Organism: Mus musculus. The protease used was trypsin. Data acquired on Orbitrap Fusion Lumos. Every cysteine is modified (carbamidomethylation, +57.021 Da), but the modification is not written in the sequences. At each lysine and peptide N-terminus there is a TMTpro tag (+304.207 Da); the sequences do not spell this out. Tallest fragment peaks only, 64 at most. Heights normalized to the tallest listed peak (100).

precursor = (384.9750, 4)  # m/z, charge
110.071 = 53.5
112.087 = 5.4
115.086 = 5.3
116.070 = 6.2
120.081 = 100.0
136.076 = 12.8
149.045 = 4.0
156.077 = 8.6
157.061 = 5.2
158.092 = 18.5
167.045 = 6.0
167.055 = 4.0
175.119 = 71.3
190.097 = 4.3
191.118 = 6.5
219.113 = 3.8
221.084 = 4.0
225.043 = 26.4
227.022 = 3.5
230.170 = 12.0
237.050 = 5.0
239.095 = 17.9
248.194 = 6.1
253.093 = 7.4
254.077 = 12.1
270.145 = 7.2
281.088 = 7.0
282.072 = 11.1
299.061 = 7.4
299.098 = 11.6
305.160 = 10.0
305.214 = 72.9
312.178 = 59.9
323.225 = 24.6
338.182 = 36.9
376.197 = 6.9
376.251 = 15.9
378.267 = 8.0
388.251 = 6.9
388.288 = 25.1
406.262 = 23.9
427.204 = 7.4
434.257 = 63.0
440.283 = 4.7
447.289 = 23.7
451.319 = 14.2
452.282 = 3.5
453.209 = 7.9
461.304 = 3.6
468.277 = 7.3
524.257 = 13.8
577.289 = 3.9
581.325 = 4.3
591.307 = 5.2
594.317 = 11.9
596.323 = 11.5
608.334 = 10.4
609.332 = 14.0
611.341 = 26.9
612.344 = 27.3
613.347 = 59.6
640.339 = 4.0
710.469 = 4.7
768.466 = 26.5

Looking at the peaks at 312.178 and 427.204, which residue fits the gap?
Taking the difference yields 115.026, in agreement with aspartate (D), residue mass 115.027.

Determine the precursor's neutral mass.
By the relation M = (m/z − 1.00728) × 4, M is 1535.871 Da.

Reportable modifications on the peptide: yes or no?
No reportable modification.

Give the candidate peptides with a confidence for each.
- EFKPDHR (prob. 0.99)

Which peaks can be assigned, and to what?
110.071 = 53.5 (Imm-H)
112.087 = 5.4 (Imm-R-NH3)
115.086 = 5.3 (?)
116.070 = 6.2 (?)
120.081 = 100.0 (Imm-F)
136.076 = 12.8 (?)
149.045 = 4.0 (?)
156.077 = 8.6 (?)
157.061 = 5.2 (?)
158.092 = 18.5 (y1-NH3)
167.045 = 6.0 (?)
167.055 = 4.0 (?)
175.119 = 71.3 (y1)
190.097 = 4.3 (?)
191.118 = 6.5 (?)
219.113 = 3.8 (?)
221.084 = 4.0 (?)
225.043 = 26.4 (?)
227.022 = 3.5 (?)
230.170 = 12.0 (?)
237.050 = 5.0 (?)
239.095 = 17.9 (?)
248.194 = 6.1 (?)
253.093 = 7.4 (internal DH)
254.077 = 12.1 (?)
270.145 = 7.2 (?)
281.088 = 7.0 (?)
282.072 = 11.1 (?)
299.061 = 7.4 (?)
299.098 = 11.6 (?)
305.160 = 10.0 (?)
305.214 = 72.9 (intact tag)
312.178 = 59.9 (y2)
323.225 = 24.6 (?)
338.182 = 36.9 (?)
376.197 = 6.9 (?)
376.251 = 15.9 (?)
378.267 = 8.0 (?)
388.251 = 6.9 (?)
388.288 = 25.1 (?)
406.262 = 23.9 (a1)
427.204 = 7.4 (y3)
434.257 = 63.0 (b1)
440.283 = 4.7 (?)
447.289 = 23.7 (?)
451.319 = 14.2 (?)
452.282 = 3.5 (?)
453.209 = 7.9 (?)
461.304 = 3.6 (?)
468.277 = 7.3 (?)
524.257 = 13.8 (y4)
577.289 = 3.9 (?)
581.325 = 4.3 (b2)
591.307 = 5.2 (?)
594.317 = 11.9 (?)
596.323 = 11.5 (?)
608.334 = 10.4 (?)
609.332 = 14.0 (?)
611.341 = 26.9 (?)
612.344 = 27.3 (?)
613.347 = 59.6 (?)
640.339 = 4.0 (?)
710.469 = 4.7 (?)
768.466 = 26.5 (?)

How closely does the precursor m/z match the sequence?
Computed m/z 384.9749, giving +0.2 ppm error.

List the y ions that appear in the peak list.
y1, y2, y3 and y4.

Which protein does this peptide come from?
Fibroblast growth factor receptor 1 (Fgfr1, P16092), residues 196 to 202.